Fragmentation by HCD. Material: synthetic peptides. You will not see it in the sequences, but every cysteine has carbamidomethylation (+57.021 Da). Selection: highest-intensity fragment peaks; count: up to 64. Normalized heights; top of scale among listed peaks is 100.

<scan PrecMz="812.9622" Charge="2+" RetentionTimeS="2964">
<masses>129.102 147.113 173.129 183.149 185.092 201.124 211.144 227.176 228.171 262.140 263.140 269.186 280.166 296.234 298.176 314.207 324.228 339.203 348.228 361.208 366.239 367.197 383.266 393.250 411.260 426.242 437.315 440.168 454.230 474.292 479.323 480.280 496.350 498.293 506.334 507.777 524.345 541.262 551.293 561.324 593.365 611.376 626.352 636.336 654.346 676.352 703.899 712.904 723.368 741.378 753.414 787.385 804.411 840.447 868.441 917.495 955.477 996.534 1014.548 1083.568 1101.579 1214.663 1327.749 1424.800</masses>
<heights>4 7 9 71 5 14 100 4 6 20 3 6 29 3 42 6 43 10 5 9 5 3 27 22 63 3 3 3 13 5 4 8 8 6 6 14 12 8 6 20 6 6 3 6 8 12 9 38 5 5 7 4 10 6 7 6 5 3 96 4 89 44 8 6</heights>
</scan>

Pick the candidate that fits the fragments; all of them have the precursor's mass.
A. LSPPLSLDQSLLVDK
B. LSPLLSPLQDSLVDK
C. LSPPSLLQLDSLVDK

Candidate B.

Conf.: 99%
Identified fragments:
ion	m/z
y1 +K	147.11
y2 +D	262.14
y3 +V	361.21
y4 +L	474.29
y5 +S	561.32
y6 +D	676.35
y7 +Q	804.41
y8 +L	917.50
y9 +P	1014.55
y9++	507.78
y10 +S	1101.58
y10++	551.29
y11 +L	1214.66
y12 +L	1327.75
y13 +P	1424.80
y13++	712.90
b2 +LS	201.12
b3 +P	298.18
b4 +L	411.26
b5 +L	524.35
b6 +S	611.38
y1-H2O	129.10
y7-NH3	787.39
y9-H2O	996.53
y10-H2O	1083.57
y13-H2O++	703.90
b3-H2O	280.17
b4-H2O	393.25
b5-H2O	506.33
b6-H2O	593.37
a2	173.13
a4	383.27
a5	496.35
internal PL-CO	183.15
internal SP	185.09
internal PL	211.14
internal LL	227.18
internal LLS	314.21
internal PLL	324.23
internal PLQ	339.20
internal PLQD	454.23
internal PLQDS	541.26
internal PLQDSL	654.35